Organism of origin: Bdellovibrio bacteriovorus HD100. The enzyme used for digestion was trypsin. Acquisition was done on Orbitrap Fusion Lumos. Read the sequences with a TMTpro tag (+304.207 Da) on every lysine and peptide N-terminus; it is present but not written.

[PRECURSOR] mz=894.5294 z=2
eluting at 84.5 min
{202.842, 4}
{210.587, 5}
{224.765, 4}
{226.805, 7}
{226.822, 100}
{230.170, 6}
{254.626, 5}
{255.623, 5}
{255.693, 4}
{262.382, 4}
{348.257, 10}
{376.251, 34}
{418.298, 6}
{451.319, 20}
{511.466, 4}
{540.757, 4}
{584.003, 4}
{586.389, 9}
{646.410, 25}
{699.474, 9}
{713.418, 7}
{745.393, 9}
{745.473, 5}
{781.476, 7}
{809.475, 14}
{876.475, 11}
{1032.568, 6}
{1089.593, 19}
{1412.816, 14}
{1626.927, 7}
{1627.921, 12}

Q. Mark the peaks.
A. 451.319 [y1 +K] | 713.418 [y3 +FD] | 876.475 [y4 +Y] | 1032.568 [y6 +GV] | 1089.593 [y7 +G] | 1412.816 [y10 +PLL] | 376.251 [b1 +A] | 586.389 [b3 +PL] | 699.474 [b4 +L] | 348.257 [a1]

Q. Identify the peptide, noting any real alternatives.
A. APLLGGVYFDK
Chance of being right: 99%
Not ruled out: none in contention

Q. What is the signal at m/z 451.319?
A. You are looking at y1 at m/z 451.319, which corresponds to the last residue (K), charge 1+.